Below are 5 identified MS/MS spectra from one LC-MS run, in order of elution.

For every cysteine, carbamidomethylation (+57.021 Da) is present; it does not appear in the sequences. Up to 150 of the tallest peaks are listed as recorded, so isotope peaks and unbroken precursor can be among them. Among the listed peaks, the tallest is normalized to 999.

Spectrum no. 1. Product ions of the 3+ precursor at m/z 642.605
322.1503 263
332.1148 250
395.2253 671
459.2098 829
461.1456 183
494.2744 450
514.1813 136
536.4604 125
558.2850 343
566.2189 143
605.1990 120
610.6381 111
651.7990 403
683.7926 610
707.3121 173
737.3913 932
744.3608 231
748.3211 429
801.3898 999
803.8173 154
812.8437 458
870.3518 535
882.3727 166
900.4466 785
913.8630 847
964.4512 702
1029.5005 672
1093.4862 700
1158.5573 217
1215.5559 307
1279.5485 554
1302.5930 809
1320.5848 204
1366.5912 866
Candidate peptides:
  VSDEESGEEYGWVHM[+15.9949]R [high, 99%]
Cleavages seen: 13 of 15 | Order not shown by the fragments: G7-E8, M15-R16
Ion assignments: 322.1503 y2 | 459.2098 y3 | 558.2850 y4 | 651.7990 y11-CH4SO 2+ | 683.7926 y11 2+ | 744.3608 y5 | 748.3211 y12 2+ | 801.3898 y6 | 803.8173 y13-H2O 2+ | 812.8437 y13 2+ | 870.3518 y14 2+ | 900.4466 y7-CH4SO | 913.8630 y15 2+ | 964.4512 y7 | 1093.4862 y8 | 1215.5559 y10-CH4SO | 1279.5485 y10 | 1302.5930 y11-CH4SO | 1366.5912 y11

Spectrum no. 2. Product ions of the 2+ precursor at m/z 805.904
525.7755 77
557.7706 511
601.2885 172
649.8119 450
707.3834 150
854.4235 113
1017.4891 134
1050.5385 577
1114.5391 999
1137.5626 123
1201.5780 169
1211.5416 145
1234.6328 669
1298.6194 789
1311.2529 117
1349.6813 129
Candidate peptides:
  VVNPSPYM[+15.9949]GYLQAR [fairly high, 90%]
Cleavages seen: 6 of 13 | Order not shown by the fragments: V1-N3, G9-R14
Ion assignments: 525.7755 y9-CH4SO 2+ | 557.7706 y9 2+ | 601.2885 y10 2+ | 649.8119 y11 2+ | 707.3834 y6 | 854.4235 y7 | 1017.4891 y8 | 1050.5385 y9-CH4SO | 1114.5391 y9 | 1201.5780 y10 | 1298.6194 y11

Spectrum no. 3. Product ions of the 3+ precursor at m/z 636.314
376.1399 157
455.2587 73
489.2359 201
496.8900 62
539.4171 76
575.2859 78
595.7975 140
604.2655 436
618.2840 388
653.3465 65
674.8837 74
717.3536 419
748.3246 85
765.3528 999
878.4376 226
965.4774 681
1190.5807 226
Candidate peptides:
  M[+15.9949]VEVEIPQSLFEEQGR [fairly high, 90%]
Cleavages seen: 6 of 15 | Order not shown by the fragments: M1-E5, P7-Q8, E12-R16
Ion assignments: 595.7975 y10 2+ | 604.2655 b5 | 618.2840 y5 | 653.3465 b6-CH4SO | 717.3536 b6 | 748.3246 y6-NH3 | 765.3528 y6 | 878.4376 y7 | 965.4774 y8 | 1190.5807 y10

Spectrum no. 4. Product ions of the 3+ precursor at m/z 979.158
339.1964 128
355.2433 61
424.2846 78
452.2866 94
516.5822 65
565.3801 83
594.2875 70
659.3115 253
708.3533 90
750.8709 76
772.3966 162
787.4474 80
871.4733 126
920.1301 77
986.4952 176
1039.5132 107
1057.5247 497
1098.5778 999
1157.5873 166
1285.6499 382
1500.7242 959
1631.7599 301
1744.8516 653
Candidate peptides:
  ALSSAYM[+15.9949]PIGAILMSQEVADVINSHSSK [fairly high, 90%]
Cleavages seen: 10 of 27 | Order not shown by the fragments: A1-M7, P8-I12, S15-Q16, E17-V18, N23-K28
Ion assignments: 452.2866 int PIGAI | 659.3115 y6 | 750.8709 y14 2+ | 772.3966 y7 | 871.4733 y8 | 986.4952 y9 | 1039.5132 y10-H2O | 1057.5247 y10 | 1098.5778 y21 2+ | 1285.6499 y12 | 1500.7242 y14 | 1631.7599 y15 | 1744.8516 y16

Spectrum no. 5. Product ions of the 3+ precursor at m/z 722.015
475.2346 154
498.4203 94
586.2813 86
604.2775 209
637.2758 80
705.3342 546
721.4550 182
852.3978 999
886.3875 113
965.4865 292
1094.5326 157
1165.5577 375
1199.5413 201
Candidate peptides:
  NVGGLSNDELAEIFTEWNR [fairly high, 90%]
Cleavages seen: 8 of 18 | Order not shown by the fragments: N1-E9, W17-R19
Ion assignments: 475.2346 y3 | 586.2813 y4-H2O | 604.2775 y4 | 705.3342 y5 | 852.3978 y6 | 886.3875 b9 | 965.4865 y7 | 1094.5326 y8 | 1165.5577 y9 | 1199.5413 b12

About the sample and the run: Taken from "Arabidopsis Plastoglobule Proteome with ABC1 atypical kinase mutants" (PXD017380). The analysed material came from Arabidopsis thaliana. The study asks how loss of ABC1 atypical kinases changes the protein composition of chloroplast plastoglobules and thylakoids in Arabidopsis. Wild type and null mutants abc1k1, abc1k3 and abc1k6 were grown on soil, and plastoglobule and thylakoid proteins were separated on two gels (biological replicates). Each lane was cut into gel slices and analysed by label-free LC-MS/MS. Thylakoids pelleted from leaf homogenate; plastoglobules released by sonication and floated on sucrose, lyophilized; SDS-PAGE, lanes cut into 7 or 9 slices, in-gel trypsin digestion; label-free nano-LC-MS/MS on Q Exactive. Recorded for this sample: strain: Col-0; time: 2.5 weeks growth; medium: soil, 16 hour photoperiod. Protease for the digest: trypsin. The instrument in this experiment was Q Exactive.